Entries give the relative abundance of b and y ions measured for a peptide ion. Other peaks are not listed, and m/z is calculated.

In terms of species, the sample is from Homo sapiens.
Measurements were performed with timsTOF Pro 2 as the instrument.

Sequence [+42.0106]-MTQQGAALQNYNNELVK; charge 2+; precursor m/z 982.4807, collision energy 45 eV
* 359.265;66 = y3
* 403.165;49 = b3
* 488.308;93 = y4
* 531.223;75 = b4
* 588.245;77 = b5
* 602.351;79 = y5
* 659.282;100 = b6
* 716.394;30 = y6
* 730.319;92 = b7
* 843.403;51 = b8
* 879.457;37 = y7
* 993.500;35 = y8
* 1121.559;66 = y9
* 1234.643;14 = y10

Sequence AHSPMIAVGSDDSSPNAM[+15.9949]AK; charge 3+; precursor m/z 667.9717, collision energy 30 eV
* 354.679;100 = b7++
* 365.185;77 = y3
* 367.679;75 = y7++
* 411.195;17 = y8++
* 436.222;34 = y4
* 550.265;80 = y5
* 569.738;38 = y11++
* 591.266;33 = b12++
* 598.248;58 = y12++
* 634.782;69 = b13++
* 637.313;59 = b6
* 647.318;61 = y6
* 708.350;89 = b7
* 734.350;34 = y7
* 807.418;19 = b8
* 821.382;41 = y8
* 864.440;52 = b9
* 936.409;80 = y9
* 1051.436;31 = y10

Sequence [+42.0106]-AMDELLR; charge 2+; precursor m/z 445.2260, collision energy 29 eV
* 245.095;22 = b2
* 288.203;100 = y2
* 360.122;45 = b3
* 401.287;63 = y3
* 489.165;30 = b4
* 530.330;77 = y4
* 645.357;12 = y5

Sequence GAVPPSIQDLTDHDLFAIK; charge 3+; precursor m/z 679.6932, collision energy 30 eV
* 228.134;33 = b3
* 260.197;34 = y2
* 422.240;88 = b5
* 478.302;24 = y4
* 586.819;54 = y10++
* 808.420;11 = y14++
* 843.472;28 = y7
* 856.946;65 = y15++
* 905.473;100 = y16++
* 958.499;8 = y8